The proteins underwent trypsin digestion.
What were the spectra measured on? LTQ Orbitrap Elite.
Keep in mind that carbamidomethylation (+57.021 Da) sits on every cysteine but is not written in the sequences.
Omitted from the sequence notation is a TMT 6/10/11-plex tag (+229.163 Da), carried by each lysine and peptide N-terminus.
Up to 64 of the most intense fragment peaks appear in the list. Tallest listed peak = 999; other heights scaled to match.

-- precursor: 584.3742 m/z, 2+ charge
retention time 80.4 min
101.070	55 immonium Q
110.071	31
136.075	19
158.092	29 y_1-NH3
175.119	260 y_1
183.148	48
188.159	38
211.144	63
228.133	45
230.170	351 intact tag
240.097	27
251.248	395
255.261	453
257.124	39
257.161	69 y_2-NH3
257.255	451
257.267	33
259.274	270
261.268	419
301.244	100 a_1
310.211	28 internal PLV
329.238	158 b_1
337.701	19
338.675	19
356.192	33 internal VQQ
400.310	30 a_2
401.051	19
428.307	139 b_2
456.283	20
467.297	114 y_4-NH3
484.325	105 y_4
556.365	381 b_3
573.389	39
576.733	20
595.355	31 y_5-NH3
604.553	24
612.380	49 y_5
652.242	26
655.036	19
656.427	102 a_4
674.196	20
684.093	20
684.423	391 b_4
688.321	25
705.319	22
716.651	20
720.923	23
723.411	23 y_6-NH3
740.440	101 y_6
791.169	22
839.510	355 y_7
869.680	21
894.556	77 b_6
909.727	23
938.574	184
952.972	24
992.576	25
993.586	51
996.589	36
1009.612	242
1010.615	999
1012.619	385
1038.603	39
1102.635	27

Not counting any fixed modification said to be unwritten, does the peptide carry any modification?
No.

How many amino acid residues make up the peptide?
Residues: 8.

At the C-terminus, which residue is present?
Arginine [R].

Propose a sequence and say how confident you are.
VVQQPLVR
Estimated confidence: 0.99

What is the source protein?
Uncharacterized protein (MGAL_10B019303, A0A8B6C9C6), residues 358 to 365.

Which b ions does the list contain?
b1, b2, b3, b4 and b6.